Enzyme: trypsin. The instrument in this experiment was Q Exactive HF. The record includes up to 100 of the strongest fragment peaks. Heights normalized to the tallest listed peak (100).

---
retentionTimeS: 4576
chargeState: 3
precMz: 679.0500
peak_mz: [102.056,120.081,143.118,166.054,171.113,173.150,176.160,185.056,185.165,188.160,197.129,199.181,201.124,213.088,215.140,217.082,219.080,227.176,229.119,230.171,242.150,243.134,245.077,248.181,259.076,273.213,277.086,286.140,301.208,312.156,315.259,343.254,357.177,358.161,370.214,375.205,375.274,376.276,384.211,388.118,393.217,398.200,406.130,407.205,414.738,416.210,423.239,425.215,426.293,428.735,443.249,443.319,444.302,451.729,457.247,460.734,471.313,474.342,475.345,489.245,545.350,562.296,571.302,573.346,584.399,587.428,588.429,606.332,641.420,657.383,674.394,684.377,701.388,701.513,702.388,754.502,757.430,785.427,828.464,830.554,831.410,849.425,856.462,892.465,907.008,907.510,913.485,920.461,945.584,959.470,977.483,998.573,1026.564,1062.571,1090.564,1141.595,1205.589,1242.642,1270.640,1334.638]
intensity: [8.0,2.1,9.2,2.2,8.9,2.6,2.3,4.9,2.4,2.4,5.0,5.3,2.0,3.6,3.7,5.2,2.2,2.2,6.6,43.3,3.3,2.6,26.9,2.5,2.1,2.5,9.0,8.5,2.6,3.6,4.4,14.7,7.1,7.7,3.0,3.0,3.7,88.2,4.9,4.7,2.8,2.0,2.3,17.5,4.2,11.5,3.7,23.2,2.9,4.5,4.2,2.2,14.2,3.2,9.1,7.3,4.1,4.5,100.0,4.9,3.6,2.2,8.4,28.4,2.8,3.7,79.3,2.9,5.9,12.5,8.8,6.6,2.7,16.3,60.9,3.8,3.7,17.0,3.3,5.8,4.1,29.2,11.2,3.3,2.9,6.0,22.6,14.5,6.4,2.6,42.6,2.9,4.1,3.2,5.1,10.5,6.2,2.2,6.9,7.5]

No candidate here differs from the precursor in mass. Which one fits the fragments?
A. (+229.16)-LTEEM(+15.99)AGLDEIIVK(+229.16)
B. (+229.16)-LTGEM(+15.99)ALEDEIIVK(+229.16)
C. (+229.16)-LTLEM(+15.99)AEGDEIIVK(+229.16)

The answer is (+229.16)-LTEEM(+15.99)AGLDEIIVK(+229.16), option A.

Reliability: 99%
Matched peaks: 376.276 is y1+, 475.345 is y2+, 588.429 is y3+, 701.513 is y4+, 830.554 is y5+, 945.584 is y6+, 343.254 is b1+, 444.302 is b2+, 573.346 is b3+, 702.388 is b4+, 849.425 is b5+, 920.461 is b6+, 977.483 is b7+, 1090.564 is b8+, 1205.589 is b9+, 1334.638 is b10+, 426.293 is b2-H2O+, 684.377 is b4-H2O+, 785.427 is b5-CH4SO+, 831.410 is b5-H2O+, 856.462 is b6-CH4SO+, 913.485 is b7-CH4SO+, 959.470 is b7-H2O+, 1026.564 is b8-CH4SO+, 1141.595 is b9-CH4SO+, 1270.640 is b10-CH4SO+, 315.259 is a1+, 545.350 is a3+, 674.394 is a4+, 892.465 is a6+, 1062.571 is a8+, 143.118 is int. GL-CO, 171.113 is int. GL, 199.181 is int. II-CO, 201.124 is int. LD-CO, 215.140 is int. EI-CO, 217.082 is int. DE-CO, 219.080 is int. M(+15.99)A, 227.176 is int. II, 229.119 is int. LD, 242.150 is int. AGL, 243.134 is int. EI, 245.077 is int. DE, 259.076 is int. EM(+15.99)-H2O, 277.086 is int. EM(+15.99), 286.140 is int. GLD, 357.177 is int. AGLD, 358.161 is int. LDE, 388.118 is int. EEM(+15.99)-H2O, 406.130 is int. EEM(+15.99), 102.056 is Imm-E, 230.171 is cleaved tag